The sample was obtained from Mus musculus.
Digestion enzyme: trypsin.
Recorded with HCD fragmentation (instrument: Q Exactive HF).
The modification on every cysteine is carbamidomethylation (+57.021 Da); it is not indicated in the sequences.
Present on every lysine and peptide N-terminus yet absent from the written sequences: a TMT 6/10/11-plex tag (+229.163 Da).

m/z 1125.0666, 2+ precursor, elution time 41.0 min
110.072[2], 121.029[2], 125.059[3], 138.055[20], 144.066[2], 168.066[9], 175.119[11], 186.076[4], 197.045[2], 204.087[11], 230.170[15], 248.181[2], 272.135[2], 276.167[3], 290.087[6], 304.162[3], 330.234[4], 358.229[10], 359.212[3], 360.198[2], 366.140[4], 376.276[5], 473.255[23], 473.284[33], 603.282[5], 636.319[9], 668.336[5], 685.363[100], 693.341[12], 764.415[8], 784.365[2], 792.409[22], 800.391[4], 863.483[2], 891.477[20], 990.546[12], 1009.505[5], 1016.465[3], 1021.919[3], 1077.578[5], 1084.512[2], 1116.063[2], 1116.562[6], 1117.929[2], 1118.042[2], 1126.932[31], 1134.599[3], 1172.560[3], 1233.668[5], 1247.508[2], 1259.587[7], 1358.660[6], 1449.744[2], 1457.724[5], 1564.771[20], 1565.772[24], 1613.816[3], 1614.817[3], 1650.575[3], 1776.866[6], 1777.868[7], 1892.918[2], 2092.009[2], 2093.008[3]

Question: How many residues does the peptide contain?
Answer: 19 residues.

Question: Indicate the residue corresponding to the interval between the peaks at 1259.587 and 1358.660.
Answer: Peak-to-peak difference 99.073; matches valine (V), residue mass 99.068.

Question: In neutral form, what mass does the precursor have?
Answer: Using (m/z − 1.00728) × 2, the mass is 2248.119 Da.

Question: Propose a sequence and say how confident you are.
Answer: QDYGVVVSGVSEDPDLANR - 99%

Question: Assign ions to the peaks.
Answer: 175.119 y1 +R | 360.198 y3 +AN | 473.284 y4 +L | 685.363 y6 +PD | 800.391 y7 +D | 1016.465 y9 +SE | 1172.560 y11 +GV | 1259.587 y12 +S | 1358.660 y13 +V | 1457.724 y14 +V | 1613.816 y16 +GV | 358.229 b1 +Q | 473.255 b2 +D | 636.319 b3 +Y | 693.341 b4 +G | 792.409 b5 +V | 891.477 b6 +V | 990.546 b7 +V | 1077.578 b8 +S | 1134.599 b9 +G | 1233.668 b10 +V | 1449.744 b12 +SE | 1564.771 b13 +D | 272.135 y2-NH3 | 668.336 y6-NH3 | 330.234 a1 | 764.415 a5 | 863.483 a6 | 1116.063 prec-H2O 2+ | 1116.562 prec-NH3 2+ | 230.170 tag ion | 1565.772 b13 iso1 | 1614.817 y16 iso1